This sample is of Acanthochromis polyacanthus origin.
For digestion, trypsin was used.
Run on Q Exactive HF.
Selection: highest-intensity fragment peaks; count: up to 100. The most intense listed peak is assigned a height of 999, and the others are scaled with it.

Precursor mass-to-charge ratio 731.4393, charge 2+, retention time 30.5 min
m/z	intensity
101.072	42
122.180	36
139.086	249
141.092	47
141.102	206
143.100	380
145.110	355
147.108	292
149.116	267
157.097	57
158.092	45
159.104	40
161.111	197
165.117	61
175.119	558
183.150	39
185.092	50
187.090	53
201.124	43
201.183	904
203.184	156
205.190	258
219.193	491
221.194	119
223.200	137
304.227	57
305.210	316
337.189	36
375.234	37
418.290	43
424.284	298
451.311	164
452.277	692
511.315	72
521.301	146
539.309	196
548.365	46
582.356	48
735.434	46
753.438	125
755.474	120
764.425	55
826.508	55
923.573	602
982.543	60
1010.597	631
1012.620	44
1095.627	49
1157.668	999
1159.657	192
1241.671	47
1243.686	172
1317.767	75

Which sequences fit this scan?
[+304.2054]-FSPAGPILSIR
Posterior probability: 0.90
Competing matches: [+304.2054]-FSPAGPIISIR - 0.05
Mass alone cannot separate the I and L versions.

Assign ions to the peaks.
{"y1": 175.119, "y3": 375.234, "y7": 755.474, "y8": 826.508, "y9": 923.573, "y10": 1010.597, "b1": 452.277, "b2": 539.309, "b5": 764.425, "y1-NH3": 158.092, "b2-H2O": 521.301, "a1": 424.284, "a2": 511.315, "tag ion": 305.210}

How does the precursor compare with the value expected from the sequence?
The m/z should be 731.4402 in theory, so the error is -1.2 ppm.

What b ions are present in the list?
b1, b2 and b5.